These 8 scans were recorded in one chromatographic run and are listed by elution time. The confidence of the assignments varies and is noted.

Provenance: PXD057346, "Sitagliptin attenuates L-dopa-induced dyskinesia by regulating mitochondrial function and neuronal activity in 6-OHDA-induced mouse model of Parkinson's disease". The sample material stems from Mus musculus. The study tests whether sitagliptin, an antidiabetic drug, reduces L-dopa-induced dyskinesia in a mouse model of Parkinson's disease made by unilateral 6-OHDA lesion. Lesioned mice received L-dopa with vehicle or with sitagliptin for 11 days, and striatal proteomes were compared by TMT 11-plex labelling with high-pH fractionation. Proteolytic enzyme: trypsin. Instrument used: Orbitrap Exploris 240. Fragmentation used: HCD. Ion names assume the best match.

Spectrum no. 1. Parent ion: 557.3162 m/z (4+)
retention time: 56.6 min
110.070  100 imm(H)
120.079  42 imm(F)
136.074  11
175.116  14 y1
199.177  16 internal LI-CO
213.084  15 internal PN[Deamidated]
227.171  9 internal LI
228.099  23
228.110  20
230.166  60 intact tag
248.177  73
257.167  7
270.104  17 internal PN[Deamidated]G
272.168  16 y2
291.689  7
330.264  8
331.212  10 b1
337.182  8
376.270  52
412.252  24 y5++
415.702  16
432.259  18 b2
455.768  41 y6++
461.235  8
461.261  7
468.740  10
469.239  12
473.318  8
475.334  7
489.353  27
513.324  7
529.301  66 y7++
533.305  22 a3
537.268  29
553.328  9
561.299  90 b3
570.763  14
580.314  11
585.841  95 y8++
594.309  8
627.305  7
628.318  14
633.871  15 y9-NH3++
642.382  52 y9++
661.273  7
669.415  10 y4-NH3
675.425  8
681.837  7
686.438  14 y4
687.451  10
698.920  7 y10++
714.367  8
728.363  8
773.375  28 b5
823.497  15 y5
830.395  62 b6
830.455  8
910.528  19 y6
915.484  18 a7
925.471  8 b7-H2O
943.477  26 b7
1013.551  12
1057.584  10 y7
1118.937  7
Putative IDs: {"[TMT6plex]-TTEPN[Deamidated]GLILFSHGK[TMT6plex]PR": "fairly high"}
Calculated monoisotopic mass: 2225.2574 Da; Cleavages seen: 13 of 15

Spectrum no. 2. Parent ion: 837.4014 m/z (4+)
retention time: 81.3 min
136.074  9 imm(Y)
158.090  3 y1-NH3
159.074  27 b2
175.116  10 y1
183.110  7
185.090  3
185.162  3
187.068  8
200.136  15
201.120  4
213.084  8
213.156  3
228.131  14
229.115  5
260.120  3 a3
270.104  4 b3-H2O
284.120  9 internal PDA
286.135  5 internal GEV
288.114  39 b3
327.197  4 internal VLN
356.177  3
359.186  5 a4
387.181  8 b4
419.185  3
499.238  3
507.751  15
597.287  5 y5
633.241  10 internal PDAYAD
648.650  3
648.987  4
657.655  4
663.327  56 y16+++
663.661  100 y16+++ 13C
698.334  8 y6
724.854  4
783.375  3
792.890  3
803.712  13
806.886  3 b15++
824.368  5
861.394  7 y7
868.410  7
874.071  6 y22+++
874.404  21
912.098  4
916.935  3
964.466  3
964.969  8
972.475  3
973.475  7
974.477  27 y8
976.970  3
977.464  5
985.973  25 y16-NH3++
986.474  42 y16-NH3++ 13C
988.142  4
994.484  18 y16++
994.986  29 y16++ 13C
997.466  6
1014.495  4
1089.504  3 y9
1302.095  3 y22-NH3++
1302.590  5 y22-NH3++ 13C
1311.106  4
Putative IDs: {"TGEVLNIPDAYADPRFNREVDLYTGYTTR": "fairly high"}
Calculated monoisotopic mass: 3345.6266 Da; Cleavages seen: 12 of 28

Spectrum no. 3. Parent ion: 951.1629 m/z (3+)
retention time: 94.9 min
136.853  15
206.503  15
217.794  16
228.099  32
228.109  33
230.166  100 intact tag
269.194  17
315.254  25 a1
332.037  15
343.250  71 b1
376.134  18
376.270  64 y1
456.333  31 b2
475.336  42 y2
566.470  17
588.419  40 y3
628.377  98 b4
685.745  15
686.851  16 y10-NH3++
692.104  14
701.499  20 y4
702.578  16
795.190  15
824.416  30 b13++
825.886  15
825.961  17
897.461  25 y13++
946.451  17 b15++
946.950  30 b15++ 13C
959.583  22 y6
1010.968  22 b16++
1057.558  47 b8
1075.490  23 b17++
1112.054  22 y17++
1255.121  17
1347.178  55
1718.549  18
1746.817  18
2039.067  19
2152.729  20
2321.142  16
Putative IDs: {"[TMT6plex]-ILGDINSDFTRADEDEEIIVK[TMT6plex] selected as M+1": "high"}
Calculated monoisotopic mass: 2849.5064 Da; Cleavages seen: 11 of 20

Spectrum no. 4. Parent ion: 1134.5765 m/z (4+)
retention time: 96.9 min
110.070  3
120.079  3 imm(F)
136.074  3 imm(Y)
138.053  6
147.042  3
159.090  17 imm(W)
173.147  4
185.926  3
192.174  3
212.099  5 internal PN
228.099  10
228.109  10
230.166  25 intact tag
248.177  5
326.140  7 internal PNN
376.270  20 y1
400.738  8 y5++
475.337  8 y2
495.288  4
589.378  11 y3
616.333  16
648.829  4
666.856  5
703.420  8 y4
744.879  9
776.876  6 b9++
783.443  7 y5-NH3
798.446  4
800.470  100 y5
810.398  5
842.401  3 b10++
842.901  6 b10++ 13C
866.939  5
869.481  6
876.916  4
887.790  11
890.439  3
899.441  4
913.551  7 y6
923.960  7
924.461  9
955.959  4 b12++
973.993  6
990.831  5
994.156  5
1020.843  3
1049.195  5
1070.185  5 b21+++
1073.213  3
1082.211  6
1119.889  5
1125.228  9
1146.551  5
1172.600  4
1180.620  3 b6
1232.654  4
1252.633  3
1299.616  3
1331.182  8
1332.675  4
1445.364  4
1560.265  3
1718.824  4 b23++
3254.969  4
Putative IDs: {"[TMT6plex]-M[Oxidation]SMK[TMT6plex]EVDEQMLNVQN[Deamidated]K[TMT6plex]NSSYFVEWIPNNVK[TMT6plex]": "very low", "[TMT6plex]-M[Oxidation]SMK[TMT6plex]EVDEQMLNVQNK[TMT6plex]N[Deamidated]SSYFVEWIPNNVK[TMT6plex]": "very low", "[TMT6plex]-M[Oxidation]SMK[TMT6plex]EVDEQMLNVQ[Deamidated]NK[TMT6plex]NSSYFVEWIPNNVK[TMT6plex]": "very low", "[TMT6plex]-M[Oxidation]SMK[TMT6plex]EVDEQMLNVQNK[TMT6plex]NSSYFVEWIPNNVK[TMT6plex] selected as M+1": "very low"}

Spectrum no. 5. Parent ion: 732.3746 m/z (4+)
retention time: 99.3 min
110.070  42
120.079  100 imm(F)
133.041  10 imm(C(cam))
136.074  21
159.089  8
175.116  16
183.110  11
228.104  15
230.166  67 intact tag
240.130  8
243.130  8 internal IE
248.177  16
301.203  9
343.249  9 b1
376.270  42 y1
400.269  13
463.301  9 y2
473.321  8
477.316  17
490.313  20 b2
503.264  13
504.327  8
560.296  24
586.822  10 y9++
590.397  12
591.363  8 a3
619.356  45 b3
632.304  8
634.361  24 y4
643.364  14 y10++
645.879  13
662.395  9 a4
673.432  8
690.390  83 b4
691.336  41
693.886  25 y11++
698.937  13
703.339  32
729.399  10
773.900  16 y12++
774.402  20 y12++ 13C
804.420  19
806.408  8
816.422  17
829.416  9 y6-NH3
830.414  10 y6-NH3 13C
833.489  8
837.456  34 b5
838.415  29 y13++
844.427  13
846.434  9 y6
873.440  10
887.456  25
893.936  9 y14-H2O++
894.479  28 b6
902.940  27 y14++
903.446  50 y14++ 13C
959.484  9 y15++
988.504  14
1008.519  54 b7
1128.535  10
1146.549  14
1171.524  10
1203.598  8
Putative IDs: {"[TMT6plex]-LFEAFGNIEEC[Carbamidomethyl]TILRGPDGNSK[TMT6plex] selected as M+1": "high"}
Calculated monoisotopic mass: 2924.5108 Da; Cleavages seen: 17 of 21

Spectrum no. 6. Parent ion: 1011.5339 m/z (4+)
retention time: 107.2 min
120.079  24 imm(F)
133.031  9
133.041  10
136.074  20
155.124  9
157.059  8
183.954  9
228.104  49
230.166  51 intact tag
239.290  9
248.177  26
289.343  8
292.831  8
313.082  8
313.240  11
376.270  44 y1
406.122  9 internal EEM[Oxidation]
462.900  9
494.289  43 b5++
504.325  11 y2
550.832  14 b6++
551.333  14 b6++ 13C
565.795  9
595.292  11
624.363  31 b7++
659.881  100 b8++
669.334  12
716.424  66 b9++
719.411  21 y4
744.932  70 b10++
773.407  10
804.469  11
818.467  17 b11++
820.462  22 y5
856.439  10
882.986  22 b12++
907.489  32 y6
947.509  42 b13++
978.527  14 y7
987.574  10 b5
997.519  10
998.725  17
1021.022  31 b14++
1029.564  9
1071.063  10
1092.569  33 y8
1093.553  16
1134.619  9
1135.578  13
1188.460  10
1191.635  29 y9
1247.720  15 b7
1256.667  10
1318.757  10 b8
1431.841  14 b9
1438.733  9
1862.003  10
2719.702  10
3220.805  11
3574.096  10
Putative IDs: {"[TMT6plex]-SK[TMT6plex]PTDIFAIGFEEM[Oxidation]VELNAGNIVNASTTNQK[TMT6plex] selected as M+1": "medium", "[TMT6plex]-SK[TMT6plex]PTDIFAIGFEEM[Oxidation]VELN[Deamidated]AGNIVNASTTNQK[TMT6plex]": "very low"}

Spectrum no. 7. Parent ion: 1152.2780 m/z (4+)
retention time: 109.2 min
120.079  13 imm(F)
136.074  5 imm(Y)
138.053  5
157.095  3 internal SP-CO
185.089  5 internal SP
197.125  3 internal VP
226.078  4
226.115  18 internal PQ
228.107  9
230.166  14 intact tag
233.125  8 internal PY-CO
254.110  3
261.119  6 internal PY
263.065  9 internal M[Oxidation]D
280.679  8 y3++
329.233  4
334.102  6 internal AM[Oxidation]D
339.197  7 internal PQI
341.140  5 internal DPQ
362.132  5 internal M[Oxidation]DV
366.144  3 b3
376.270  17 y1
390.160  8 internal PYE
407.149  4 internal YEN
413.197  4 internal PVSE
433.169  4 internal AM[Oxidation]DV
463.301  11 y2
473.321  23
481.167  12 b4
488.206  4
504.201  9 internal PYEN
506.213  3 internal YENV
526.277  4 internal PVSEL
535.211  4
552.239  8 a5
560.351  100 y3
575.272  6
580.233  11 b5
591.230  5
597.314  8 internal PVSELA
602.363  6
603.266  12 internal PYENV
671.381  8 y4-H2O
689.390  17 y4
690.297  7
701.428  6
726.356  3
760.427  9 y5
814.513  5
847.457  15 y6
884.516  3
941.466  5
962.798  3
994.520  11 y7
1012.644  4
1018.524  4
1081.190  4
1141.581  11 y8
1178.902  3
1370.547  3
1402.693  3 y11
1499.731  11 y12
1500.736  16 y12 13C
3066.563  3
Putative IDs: {"FAM[Oxidation]DVPVSELAETDENSDPQIISPYENVPSSSFFSAEPSK[TMT6plex]": "fairly high"}
Calculated monoisotopic mass: 4605.1472 Da; Cleavages seen: 13 of 39

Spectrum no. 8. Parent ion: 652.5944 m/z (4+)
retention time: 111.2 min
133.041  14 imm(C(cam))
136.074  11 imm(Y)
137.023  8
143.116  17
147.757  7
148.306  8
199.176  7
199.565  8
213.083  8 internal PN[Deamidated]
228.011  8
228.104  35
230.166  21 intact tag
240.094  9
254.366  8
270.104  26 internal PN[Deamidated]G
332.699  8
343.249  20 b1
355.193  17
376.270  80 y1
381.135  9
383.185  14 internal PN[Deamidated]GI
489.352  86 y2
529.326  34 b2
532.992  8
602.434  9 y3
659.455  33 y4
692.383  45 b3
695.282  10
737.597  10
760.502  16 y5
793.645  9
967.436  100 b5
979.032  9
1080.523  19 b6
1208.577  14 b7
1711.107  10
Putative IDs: {"[TMT6plex]-LWYC[Carbamidomethyl]DLQQEPN[Deamidated]GITGILK[TMT6plex]": "fairly high"}
Calculated monoisotopic mass: 2606.3820 Da; Cleavages seen: 11 of 17